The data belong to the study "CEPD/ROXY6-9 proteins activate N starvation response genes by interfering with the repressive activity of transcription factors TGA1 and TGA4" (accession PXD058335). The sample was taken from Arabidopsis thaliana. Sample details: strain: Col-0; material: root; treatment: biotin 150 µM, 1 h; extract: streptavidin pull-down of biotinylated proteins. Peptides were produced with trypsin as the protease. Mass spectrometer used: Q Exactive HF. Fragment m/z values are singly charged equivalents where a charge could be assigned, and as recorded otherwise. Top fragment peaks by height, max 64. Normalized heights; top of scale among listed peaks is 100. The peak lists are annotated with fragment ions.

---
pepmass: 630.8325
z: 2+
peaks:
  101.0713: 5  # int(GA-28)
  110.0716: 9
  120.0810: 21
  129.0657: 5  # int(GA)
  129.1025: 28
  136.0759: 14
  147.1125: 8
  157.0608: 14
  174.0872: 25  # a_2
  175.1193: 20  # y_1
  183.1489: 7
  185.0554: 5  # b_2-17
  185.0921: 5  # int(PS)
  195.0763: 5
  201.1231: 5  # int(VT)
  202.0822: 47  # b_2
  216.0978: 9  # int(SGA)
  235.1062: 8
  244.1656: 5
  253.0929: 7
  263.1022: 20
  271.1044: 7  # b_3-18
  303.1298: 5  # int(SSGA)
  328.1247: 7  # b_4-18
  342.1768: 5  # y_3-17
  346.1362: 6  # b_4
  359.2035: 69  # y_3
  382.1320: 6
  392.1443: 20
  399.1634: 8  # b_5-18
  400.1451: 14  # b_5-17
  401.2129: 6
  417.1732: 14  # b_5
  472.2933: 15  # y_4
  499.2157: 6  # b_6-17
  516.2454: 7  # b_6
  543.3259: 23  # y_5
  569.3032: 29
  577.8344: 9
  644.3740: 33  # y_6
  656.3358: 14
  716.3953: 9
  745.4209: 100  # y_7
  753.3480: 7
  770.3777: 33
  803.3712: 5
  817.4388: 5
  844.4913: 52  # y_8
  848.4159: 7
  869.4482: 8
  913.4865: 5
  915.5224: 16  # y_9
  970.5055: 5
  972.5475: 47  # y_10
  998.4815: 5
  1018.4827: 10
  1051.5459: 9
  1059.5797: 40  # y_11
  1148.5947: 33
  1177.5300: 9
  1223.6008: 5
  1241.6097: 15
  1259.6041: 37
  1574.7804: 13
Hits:
#1 NSSGAVTTAIPSR	very strong, 99%
Matched intensity: 57%; Order taken from the database: N1-S2, P11-S12